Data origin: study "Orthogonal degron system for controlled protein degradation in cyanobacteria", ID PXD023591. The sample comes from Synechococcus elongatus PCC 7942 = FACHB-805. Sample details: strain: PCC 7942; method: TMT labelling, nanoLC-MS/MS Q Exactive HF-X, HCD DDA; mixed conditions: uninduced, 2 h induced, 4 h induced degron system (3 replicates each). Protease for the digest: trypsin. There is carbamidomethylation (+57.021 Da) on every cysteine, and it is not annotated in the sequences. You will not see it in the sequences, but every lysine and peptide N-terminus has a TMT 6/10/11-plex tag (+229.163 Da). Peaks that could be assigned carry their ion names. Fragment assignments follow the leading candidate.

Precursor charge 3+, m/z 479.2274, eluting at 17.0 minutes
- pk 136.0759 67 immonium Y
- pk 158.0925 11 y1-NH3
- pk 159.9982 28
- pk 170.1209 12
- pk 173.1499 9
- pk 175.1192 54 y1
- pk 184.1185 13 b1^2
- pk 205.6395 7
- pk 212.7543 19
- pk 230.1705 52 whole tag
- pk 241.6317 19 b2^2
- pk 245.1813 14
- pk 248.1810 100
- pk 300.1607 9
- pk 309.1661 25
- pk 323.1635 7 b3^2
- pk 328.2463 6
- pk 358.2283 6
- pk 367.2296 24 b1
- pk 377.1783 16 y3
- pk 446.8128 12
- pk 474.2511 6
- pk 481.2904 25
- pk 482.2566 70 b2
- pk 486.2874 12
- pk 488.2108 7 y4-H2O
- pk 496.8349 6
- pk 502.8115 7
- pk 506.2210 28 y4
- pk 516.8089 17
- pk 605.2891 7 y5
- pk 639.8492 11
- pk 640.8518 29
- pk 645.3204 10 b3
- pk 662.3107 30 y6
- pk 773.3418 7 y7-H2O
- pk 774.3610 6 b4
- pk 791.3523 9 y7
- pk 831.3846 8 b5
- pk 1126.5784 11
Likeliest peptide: HDYEGVESDR - 0.99
Chemical formula: C57[13C]4H91N16[15N]O23 | Calculated mass: 1434.6578 Da | Precursor mass error: +1.8 ppm | Backbone bonds with an ion: 8 of 9 | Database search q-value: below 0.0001 | Taxon: Synechococcus elongatus | Observed mass: 1434.660 Da